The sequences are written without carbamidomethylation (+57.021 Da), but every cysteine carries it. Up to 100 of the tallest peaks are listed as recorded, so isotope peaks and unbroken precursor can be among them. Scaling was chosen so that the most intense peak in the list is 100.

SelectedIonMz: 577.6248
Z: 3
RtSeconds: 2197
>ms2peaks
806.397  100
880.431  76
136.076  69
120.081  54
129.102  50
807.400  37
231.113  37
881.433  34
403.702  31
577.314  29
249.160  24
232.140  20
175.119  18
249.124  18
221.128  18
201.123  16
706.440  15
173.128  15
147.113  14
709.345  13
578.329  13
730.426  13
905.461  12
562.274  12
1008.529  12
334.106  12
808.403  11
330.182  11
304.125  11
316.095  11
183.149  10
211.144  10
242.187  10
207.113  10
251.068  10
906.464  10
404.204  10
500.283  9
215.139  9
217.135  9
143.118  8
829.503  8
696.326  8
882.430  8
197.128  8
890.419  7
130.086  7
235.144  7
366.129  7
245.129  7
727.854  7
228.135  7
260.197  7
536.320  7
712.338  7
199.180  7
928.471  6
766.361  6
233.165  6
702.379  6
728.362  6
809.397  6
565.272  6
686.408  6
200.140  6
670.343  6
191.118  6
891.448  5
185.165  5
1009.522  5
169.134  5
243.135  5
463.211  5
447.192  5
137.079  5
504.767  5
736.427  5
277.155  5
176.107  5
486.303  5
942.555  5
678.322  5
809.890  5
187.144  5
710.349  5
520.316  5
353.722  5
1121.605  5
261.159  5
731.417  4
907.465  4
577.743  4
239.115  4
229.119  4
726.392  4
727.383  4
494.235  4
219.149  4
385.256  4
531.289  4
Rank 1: IYDSMLKPAFAFDGR
Chance of being right: 0.99
Competing matches: none
Mods: none | Chemical formula: C80H119N19O22S | Matched intensity: 33% | Cleavages seen: 10 of 14
Ion assignments:
- imm. F, 120.081
- imm. Y, 136.076
- imm. Y+i, 137.079
- y1, 175.119
- y2, 232.140
- a2, 249.160
- b2, 277.155
- int DSM-H2O, 316.095
- int DSM, 334.106
- int YDS, 366.129
- int DSML, 447.192
- y4, 494.235
- y9²⁺, 504.767
- y5, 565.272
- y12²⁺, 670.343
- y6, 712.338
- y13²⁺, 727.854
- y13²⁺+i, 728.362
- y7-NH3, 766.361
- y8, 880.431
- y8+i, 881.433
- y8+2i, 882.430
- y9, 1008.529
- y10, 1121.605

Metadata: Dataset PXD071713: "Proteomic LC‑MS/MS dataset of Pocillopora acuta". The sample was prepared from Pocillopora acuta. Experimental condition: material: whole larvae (pool of 10); time: stage 4 settler. The proteins were cleaved with trypsin. The mass spectrometer used was Q Exactive HF, with HCD as the fragmentation method.